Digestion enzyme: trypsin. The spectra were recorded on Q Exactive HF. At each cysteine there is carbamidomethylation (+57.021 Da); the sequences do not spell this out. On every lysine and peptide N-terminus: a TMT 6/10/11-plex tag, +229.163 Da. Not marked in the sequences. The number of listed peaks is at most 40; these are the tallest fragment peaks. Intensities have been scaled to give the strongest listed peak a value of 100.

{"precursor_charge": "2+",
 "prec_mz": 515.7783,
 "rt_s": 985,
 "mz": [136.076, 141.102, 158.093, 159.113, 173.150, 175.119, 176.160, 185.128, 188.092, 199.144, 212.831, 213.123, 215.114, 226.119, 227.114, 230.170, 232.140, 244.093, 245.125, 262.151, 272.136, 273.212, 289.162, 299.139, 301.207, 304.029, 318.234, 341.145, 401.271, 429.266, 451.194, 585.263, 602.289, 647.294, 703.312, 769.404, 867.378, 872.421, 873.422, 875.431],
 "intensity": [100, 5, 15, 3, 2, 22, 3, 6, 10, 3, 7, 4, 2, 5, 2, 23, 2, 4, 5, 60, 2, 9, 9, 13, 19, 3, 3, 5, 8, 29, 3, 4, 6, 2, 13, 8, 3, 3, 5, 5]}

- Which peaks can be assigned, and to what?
  158.093 is y1-NH3, 175.119 is y1, 226.119 is int. QP, 230.170 is cleaved tag, 244.093 is int. QD, 245.125 is y2-NH3, 262.151 is y2, 273.212 is a1, 301.207 is b1, 341.145 is int. PQD, 401.271 is a2, 429.266 is b2, 585.263 is y5-NH3, 602.289 is y5, 769.404 is b5

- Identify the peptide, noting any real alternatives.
  AQPQDSR (99%)

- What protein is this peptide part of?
  Splicing factor 3B subunit 2 (Sf3b2, Q3UJB0), residues 861 to 867.

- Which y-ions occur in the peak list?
  y1, y2 and y5.